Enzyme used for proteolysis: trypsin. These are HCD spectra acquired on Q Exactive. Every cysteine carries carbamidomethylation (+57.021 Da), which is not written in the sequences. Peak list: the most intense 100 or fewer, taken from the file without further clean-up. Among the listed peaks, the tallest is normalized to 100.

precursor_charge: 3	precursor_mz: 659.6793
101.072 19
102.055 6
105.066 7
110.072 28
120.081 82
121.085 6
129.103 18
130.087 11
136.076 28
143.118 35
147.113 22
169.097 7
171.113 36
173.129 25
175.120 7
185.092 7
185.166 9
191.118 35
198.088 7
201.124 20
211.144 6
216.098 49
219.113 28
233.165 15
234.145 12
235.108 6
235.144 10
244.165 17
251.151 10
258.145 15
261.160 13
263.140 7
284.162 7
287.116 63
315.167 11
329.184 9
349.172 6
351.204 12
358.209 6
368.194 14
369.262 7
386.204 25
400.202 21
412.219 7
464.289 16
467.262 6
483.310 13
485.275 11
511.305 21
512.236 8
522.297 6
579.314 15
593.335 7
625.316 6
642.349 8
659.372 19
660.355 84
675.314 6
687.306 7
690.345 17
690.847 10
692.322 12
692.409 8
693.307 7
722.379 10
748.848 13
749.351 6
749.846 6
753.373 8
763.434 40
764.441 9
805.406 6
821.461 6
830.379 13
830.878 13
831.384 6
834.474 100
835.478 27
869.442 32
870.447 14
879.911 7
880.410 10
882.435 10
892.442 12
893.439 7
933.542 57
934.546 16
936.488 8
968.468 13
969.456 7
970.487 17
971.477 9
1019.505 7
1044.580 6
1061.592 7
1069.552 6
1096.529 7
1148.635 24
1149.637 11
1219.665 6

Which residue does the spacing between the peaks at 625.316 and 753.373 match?
The gap equals 128.057 and corresponds to glutamine (Q), which has a residue mass of 128.059.

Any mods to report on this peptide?
None.

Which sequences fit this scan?
1) GLSQLVPSVQSQQLYDSK	95%

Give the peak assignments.
- imm. Q, 101.072
- y1-18, 129.103
- y1-17, 130.087
- imm. Y, 136.076
- a2, 143.118
- y1, 147.113
- b2, 171.113
- y2, 234.145
- b3, 258.145
- y3, 349.172
- a4, 358.209
- b4-18, 368.194
- b4, 386.204
- y4, 512.236
- y5, 625.316
- y12^2, 690.345
- y12^2 13C, 690.847
- y6, 753.373
- y8, 968.468
- y9, 1096.529

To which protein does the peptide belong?
BRD4 interacting chromatin remodeling complex associated protein (BICRA, A0A8V0YEZ5, Gallus gallus), residues 833 to 850.

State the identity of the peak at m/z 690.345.
m/z 690.345 = y12^2; the last 12 residues (PSVQSQQLYDSK), charge 2+.

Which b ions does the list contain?
b2, b3 and b4.

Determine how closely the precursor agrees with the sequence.
The calculated value is m/z 659.6811, and the resulting error is -2.7 ppm.